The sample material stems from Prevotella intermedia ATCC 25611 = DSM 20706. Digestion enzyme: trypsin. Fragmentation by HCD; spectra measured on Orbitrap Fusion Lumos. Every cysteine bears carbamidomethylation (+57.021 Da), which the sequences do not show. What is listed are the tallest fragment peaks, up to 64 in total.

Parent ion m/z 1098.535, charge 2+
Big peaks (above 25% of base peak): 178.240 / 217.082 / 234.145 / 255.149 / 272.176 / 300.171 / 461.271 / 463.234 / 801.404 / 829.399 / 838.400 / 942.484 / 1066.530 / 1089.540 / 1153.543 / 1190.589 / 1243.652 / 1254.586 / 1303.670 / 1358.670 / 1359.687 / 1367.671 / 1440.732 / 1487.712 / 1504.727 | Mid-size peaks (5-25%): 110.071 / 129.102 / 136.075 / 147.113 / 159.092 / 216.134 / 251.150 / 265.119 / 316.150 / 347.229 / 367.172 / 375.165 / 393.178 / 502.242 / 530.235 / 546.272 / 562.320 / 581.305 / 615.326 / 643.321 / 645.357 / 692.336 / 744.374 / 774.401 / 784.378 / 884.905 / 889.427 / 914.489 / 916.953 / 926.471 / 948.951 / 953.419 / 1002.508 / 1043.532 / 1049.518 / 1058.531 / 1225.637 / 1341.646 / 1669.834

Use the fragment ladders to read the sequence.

Taking the precursor at m/z 1098.535 with its charge of 2+, we get a neutral mass of 2195.055 Da.

For the y series, read from the C-terminus and start from water plus a proton (19.018):
y1 147.113: +128.095 = K
y2 234.145: +87.032 = S
y3 347.229: +113.084 = L/I
y4 461.271: +114.042 = N
y5 562.320: +101.049 = T
y7 838.400: +276.080 = a gap, perhaps E + M(+15.99)
y8 953.419: +115.019 = D
y10 1153.543: +200.124 = a gap, perhaps L/I + S, or T + V
y11 1254.586: +101.043 = T
y12 1367.671: +113.085 = L/I
y13 1504.727: +137.056 = H
From the final y ion to the full peptide (MH+): 691.34 = residues not identified by this step

b ions: N-terminus first, starting mass one proton (1.007):
b2 300.171: +299.164 = a gap, perhaps L/I + W
b3 463.234: +163.063 = Y
b5 692.336: +229.102 = a gap, perhaps Q + T
b6 829.399: +137.063 = H
b7 942.484: +113.085 = L/I
b8 1043.532: +101.048 = T
b10 1243.652: +200.120 = a gap, perhaps L/I + S, or T + V
b11 1358.670: +115.018 = D
b12 1487.712: +129.042 = E

Given the precursor mass, the b ion at 1487.712 and the y ion at 562.320 break bonds that are 147.04 apart: M(+15.99)

So far the sequence reads [299.164 Da]Y[229.102 Da]HLT[200.120 Da]DEM(ox)TNLSK, with masses in place of the unread parts. Mass does not tell L from I, so L stands for either.

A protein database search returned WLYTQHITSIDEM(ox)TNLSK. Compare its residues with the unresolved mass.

- WL: calculated 299.163, observed 299.164
- TQ: calculated 229.106, observed 229.102
- SI: calculated 200.116, observed 200.120
Total: 2195.057 Da calculated, 2195.055 Da from the precursor.

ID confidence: almost certain
Explained peaks: 272.176 [a2+], 300.171 [b2+], 1190.589 [y11-CH4SO+], 1254.586 [y11+], 829.399 [b6+], 942.484 [b7+], 1303.670 [y12-CH4SO+], 234.145 [y2+], 1066.530 [precursor-CH4SO++], 1440.732 [y13-CH4SO+], 1089.540 [precursor-H2O++], 1504.727 [y13+], 801.404 [a6+], 463.234 [b3+], 1367.671 [y12+], 1153.543 [y10+], 838.400 [y7+], 1487.712 [b12+], 1358.670 [b11+], 1243.652 [b10+], 461.271 [y4+], 347.229 [y3+], 1225.637 [b10-H2O+], 367.172 [int TQH], 530.235 [int YTQH], 562.320 [y5+], 645.357 [y6-CH4SO+], 159.092 [imm. W], 953.419 [y8+], 147.113 [y1+], 1043.532 [b8+], 948.951 [y16++], 774.401 [y7-CH4SO+], 251.150 [int HI], 129.102 [y1-H2O+], 110.071 [imm. H], 393.178 [int YTQ], 216.134 [y2-H2O+], 914.489 [a7+], 316.150 [int SID], 546.272 [b4-H2O+], 136.075 [imm. Y], 889.427 [y8-CH4SO+], 692.336 [b5+], 1669.834 [y15-CH4SO+], 1002.508 [y9-CH4SO+], 265.119 [int YT], 916.953 [y16-CH4SO++], 1341.646 [b11-NH3+], 375.165 [int YTQ-H2O]